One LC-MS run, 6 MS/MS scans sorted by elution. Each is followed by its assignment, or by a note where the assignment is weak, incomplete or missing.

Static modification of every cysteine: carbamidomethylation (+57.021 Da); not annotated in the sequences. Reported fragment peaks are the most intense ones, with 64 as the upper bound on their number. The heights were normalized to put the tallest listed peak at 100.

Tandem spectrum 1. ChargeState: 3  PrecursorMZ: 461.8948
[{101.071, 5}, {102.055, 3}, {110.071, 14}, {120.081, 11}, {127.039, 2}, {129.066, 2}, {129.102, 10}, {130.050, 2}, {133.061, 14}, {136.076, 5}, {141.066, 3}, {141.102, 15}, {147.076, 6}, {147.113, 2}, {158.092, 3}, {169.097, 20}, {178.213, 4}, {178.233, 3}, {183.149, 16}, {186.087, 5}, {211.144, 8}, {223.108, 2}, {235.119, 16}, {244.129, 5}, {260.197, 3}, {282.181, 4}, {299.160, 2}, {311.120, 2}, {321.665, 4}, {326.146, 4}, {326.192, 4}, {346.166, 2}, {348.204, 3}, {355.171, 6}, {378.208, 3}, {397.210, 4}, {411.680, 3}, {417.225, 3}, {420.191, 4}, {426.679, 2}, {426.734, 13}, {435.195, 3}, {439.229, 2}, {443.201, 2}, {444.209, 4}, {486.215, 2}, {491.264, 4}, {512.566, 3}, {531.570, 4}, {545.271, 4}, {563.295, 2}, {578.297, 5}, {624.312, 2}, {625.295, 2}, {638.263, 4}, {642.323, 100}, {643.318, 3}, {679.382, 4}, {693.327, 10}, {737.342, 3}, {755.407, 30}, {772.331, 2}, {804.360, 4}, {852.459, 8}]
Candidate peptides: none found

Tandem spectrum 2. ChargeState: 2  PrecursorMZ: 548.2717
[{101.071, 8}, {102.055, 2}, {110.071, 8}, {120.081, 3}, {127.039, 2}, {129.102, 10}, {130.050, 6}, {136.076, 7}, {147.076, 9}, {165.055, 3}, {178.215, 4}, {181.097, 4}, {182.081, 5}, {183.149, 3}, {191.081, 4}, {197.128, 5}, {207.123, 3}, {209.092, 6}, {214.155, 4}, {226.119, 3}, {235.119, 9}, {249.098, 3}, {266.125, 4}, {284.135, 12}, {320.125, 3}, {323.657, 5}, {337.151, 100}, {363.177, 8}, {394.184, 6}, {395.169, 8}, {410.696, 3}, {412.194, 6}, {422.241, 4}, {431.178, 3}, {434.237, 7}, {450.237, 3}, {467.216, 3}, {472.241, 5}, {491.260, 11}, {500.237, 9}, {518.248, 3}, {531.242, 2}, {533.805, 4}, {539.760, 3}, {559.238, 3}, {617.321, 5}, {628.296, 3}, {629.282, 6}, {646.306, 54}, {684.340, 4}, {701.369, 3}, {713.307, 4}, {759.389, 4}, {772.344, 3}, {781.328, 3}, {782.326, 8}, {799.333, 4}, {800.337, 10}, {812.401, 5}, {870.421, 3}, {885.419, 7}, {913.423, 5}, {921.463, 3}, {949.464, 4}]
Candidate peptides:
* [-17.0265]-QPQLPHQHQ - 95%
Theoretical neutral mass: 1094.5257 Da
Identified fragments: 147.076 y1 | 284.135 y2 | 412.194 y3 | 646.306 y5 | 323.657 y5^2 | 759.389 y6 | 209.092 b2 | 337.151 b3 | 450.237 b4 | 684.340 b6 | 812.401 b7 | 949.464 b8 | 130.050 y1-NH3 | 266.125 y2-H2O | 394.184 y3-H2O | 395.169 y3-NH3 | 531.242 y4-H2O | 629.282 y5-NH3 | 870.421 y7-NH3 | 191.081 b2-H2O | 320.125 b3-NH3 | 181.097 a2 | 422.241 a4 | 921.463 a8 | 539.760 precursor-NH3^2 | 207.123 internal PH-CO | 226.119 internal PQ | 235.119 internal PH | 363.177 internal PHQ | 500.237 internal PHQH | 701.369 internal PQLPHQ | 101.071 imm Q | 110.071 imm H

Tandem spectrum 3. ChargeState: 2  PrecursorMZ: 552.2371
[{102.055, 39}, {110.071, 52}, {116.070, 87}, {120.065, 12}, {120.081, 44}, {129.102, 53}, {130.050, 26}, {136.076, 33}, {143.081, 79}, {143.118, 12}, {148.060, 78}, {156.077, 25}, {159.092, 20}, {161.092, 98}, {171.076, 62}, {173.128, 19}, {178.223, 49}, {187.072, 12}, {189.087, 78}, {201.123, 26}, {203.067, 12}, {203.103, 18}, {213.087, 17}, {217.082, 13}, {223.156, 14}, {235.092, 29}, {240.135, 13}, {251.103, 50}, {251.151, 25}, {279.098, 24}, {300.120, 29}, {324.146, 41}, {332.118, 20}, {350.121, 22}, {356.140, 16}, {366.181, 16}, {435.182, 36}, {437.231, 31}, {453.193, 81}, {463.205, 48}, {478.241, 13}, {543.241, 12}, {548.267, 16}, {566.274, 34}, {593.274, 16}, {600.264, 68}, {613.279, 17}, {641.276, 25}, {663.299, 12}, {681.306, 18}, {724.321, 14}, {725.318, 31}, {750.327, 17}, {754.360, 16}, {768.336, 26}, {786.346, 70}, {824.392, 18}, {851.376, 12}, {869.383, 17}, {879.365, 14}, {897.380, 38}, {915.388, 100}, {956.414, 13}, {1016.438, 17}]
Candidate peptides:
* STEWHIDSE - 99%
Theoretical neutral mass: 1102.4567 Da
Identified fragments: 148.060 y1 | 235.092 y2 | 350.121 y3 | 463.205 y4 | 600.264 y5 | 786.346 y6 | 915.388 y7 | 1016.438 y8 | 189.087 b2 | 641.276 b5 | 754.360 b6 | 869.383 b7 | 956.414 b8 | 130.050 y1-H2O | 217.082 y2-H2O | 768.336 y6-H2O | 897.380 y7-H2O | 171.076 b2-H2O | 300.120 b3-H2O | 851.376 b7-H2O | 161.092 a2 | 613.279 a5 | 203.067 internal DS | 223.156 internal HI-CO | 251.151 internal HI | 324.146 internal WH | 366.181 internal HID | 435.182 internal EWH-H2O | 437.231 internal WHI | 453.193 internal EWH | 566.274 internal EWHI | 102.055 imm E | 110.071 imm H | 159.092 imm W

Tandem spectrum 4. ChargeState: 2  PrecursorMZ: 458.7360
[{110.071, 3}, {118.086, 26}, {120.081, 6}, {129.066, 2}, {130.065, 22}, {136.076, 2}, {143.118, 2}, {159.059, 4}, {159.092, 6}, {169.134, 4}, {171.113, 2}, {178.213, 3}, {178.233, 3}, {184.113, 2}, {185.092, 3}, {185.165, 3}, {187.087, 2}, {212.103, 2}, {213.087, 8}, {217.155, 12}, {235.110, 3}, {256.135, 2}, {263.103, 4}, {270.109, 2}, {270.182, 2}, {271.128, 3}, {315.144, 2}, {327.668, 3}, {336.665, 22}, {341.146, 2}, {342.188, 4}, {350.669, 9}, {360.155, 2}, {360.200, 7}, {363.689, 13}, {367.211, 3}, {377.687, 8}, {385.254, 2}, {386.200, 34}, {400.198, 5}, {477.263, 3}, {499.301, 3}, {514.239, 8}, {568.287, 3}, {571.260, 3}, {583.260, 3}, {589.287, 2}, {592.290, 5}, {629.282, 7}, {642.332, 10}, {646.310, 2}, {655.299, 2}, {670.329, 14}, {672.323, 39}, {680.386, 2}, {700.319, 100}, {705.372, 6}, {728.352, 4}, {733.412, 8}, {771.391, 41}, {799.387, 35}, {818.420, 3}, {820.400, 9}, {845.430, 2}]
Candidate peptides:
* AGGRDGWVV - 90%
Theoretical neutral mass: 915.4563 Da
Identified fragments: 118.086 y1 | 217.155 y2 | 845.430 y8 | 129.066 b2 | 342.188 b4 | 514.239 b6 | 700.319 b7 | 799.387 b8 | 400.198 b8^2 | 672.323 a7 | 771.391 a8 | 159.092 imm W

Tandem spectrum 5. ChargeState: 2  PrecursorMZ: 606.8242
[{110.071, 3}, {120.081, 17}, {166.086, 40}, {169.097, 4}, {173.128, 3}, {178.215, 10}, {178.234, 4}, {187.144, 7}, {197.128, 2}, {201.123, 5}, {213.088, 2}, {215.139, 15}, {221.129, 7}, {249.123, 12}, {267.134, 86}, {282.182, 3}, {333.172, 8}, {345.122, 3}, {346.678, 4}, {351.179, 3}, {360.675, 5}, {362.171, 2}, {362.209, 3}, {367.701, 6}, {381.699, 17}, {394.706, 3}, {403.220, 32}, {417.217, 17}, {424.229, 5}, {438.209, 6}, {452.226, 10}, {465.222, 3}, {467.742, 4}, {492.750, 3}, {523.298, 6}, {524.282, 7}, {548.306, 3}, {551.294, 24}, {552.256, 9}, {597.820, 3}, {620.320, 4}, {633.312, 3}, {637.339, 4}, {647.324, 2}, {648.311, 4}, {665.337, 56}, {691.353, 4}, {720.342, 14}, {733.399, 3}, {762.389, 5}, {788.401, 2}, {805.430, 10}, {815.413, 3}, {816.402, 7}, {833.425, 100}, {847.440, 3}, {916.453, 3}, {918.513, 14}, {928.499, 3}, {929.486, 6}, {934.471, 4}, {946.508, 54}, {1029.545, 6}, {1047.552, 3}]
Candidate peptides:
* ISGGHVNPAITF - 98%
Theoretical neutral mass: 1211.6299 Da
Identified fragments: 166.086 y1 | 267.134 y2 | 548.306 y5 | 201.123 b2 | 452.226 b5 | 551.294 b6 | 665.337 b7 | 333.172 b7^2 | 762.389 b8 | 381.699 b8^2 | 833.425 b9 | 417.217 b9^2 | 946.508 b10 | 1047.552 b11 | 524.282 b11^2 | 249.123 y2-H2O | 362.209 y3-H2O | 647.324 b7-H2O | 648.311 b7-NH3 | 815.413 b9-H2O | 816.402 b9-NH3 | 928.499 b10-H2O | 929.486 b10-NH3 | 1029.545 b11-H2O | 173.128 a2 | 424.229 a5 | 523.298 a6 | 637.339 a7 | 805.430 a9 | 918.513 a10 | 597.820 precursor-H2O^2 | 169.097 internal PA | 187.144 internal IT-CO | 197.128 internal IT-H2O | 215.139 internal IT | 282.182 internal PAI | 351.179 internal HVN | 110.071 imm H | 120.081 imm F

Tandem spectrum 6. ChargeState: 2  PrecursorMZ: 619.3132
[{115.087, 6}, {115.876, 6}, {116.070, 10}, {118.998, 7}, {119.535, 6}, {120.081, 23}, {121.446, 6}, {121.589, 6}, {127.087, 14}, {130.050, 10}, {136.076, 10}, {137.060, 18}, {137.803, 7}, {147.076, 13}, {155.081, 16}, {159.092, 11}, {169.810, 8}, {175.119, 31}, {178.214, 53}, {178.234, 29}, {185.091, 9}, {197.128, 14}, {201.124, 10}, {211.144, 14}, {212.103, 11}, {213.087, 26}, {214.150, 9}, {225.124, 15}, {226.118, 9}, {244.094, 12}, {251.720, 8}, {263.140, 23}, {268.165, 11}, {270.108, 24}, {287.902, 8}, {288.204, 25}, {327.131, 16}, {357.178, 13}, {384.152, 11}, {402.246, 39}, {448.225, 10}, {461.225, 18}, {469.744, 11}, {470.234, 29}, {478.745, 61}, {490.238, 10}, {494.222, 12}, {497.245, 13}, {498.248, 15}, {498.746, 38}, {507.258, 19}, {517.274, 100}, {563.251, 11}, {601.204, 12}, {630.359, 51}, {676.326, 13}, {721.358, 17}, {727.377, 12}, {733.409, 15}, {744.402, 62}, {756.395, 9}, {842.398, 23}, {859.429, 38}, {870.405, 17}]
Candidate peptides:
* [-17.0265]-QLGPDNLDNLR - 99%
Theoretical neutral mass: 1236.6099 Da
Identified fragments: 175.119 y1 | 288.204 y2 | 402.246 y3 | 517.274 y4 | 630.359 y5 | 744.402 y6 | 859.429 y7 | 478.745 y8^2 | 507.258 y9^2 | 225.124 b2 | 494.222 b5 | 721.358 b7 | 727.377 y6-NH3 | 842.398 y7-NH3 | 469.744 y8-H2O^2 | 470.234 y8-NH3^2 | 498.248 y9-H2O^2 | 498.746 y9-NH3^2 | 197.128 a2 | 127.087 internal GP-CO | 155.081 internal GP | 185.091 internal PD-CO | 213.087 internal PD | 268.165 internal LGP | 270.108 internal GPD | 327.131 internal PDN | 384.152 internal GPDN

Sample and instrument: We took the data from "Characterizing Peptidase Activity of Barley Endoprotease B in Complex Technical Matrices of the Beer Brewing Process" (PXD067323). Organisms in this study: Hordeum vulgare subsp. vulgare and Komagataella phaffii. There was no protease digestion in this experiment. Fragment spectra were generated by HCD and measured on Orbitrap Fusion Lumos.